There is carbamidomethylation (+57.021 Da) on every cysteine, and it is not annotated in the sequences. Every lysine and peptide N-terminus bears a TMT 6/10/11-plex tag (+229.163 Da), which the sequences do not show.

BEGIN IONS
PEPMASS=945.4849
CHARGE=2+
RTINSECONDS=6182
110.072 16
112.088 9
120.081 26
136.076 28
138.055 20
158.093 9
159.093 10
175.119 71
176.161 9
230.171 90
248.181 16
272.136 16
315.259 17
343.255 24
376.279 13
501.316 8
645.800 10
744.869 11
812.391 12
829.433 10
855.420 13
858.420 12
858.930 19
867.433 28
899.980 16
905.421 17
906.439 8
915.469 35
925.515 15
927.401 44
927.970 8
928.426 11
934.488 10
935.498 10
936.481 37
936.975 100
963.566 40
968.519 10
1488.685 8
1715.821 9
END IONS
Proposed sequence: LSCAEDYLSVVLNR plus a sodium ion in place of a proton (+21.982 Da), site not determined
Estimated probability: 0.40
Measured neutral mass: 1888.955 Da
Ions assigned:
ion	m/z
y1	175.119
y4	501.316
y8	963.566
b1	343.255
b5	812.391
b6	927.401
y1-NH3	158.093
y2-NH3	272.136
a1	315.259
precursor-H2O++	936.481
precursor-NH3++	936.975
Imm-R-NH3	112.088
Imm-Y	136.076
whole tag	230.171

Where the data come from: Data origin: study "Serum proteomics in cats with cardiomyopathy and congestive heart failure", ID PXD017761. The sample originates from Felis catus. The sample: material: serum. Proteins were subjected to digestion with trypsin. Which instrument? Q Exactive.